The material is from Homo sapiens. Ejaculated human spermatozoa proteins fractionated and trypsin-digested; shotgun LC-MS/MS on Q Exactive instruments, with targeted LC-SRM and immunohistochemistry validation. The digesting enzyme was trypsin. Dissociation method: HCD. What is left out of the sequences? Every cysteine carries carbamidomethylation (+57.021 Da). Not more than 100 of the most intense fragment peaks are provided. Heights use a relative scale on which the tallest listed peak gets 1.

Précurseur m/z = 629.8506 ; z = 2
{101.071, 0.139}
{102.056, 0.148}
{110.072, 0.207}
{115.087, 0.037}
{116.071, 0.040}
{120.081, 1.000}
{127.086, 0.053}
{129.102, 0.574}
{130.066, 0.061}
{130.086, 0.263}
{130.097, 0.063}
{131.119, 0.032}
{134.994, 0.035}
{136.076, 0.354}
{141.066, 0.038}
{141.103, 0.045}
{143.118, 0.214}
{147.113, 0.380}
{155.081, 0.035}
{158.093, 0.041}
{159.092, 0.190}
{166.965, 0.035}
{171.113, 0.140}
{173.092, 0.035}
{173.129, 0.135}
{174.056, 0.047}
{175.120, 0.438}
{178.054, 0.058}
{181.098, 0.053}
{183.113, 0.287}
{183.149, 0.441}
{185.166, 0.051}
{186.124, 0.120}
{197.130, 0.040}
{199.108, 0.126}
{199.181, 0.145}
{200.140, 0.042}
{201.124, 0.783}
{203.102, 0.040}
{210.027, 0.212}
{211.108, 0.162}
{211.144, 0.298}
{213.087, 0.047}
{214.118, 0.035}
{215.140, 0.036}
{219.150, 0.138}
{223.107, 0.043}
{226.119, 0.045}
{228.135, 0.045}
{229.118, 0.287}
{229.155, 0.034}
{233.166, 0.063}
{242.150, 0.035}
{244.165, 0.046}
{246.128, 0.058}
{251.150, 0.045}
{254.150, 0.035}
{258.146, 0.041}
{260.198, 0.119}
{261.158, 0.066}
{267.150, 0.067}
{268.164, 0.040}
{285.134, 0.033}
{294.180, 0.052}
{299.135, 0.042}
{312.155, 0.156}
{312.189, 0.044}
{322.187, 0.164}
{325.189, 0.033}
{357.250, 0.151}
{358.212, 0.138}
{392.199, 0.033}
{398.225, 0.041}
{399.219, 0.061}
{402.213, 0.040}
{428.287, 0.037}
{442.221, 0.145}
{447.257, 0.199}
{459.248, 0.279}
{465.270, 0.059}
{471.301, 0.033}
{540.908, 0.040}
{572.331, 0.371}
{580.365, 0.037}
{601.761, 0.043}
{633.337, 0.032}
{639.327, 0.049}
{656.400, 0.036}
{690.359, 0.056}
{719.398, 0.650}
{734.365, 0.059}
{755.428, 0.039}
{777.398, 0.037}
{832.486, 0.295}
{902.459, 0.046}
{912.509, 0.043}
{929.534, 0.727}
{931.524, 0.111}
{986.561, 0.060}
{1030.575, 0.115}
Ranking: {"Q[+0.9840]VTPLFIHFR": 0.99}
PTMs: deamidation on Q1
Molecular formula: C61H91N15O14
Calculated monoisotopic mass: 1257.6870 Da
Share of listed intensity explained: 56%
Bonds covered: 8 of 9
Source protein: Aminopeptidase N (ANPEP, P15144)
Position in protein: 725-734
Observed mass: 1257.687 Da
Stretches of unproven order: Q1-V2
Peak identities: 102.056 a1, 110.072 Imm-H, 120.081 Imm-F, 158.093 y1-17, 171.113 int TP-28, 175.120 y1, 181.098 int TP-18, 183.149 int PL-28, 199.108 int TP, 201.124 a2, 211.108 b2-18, 211.144 int PL, 229.118 b2, 233.166 int LF-28, 251.150 int IH, 261.158 int LF, 285.134 int HF, 294.180 int TPL-18, 312.155 b3-18, 312.189 int TPL, 322.187 y2, 358.212 int PLF, 442.221 y3-17, 459.248 y3, 465.270 y7^2, 572.331 y4, 719.398 y5, 755.428 int PLFIHF, 832.486 y6, 912.509 y7-17, 929.534 y7, 1030.575 y8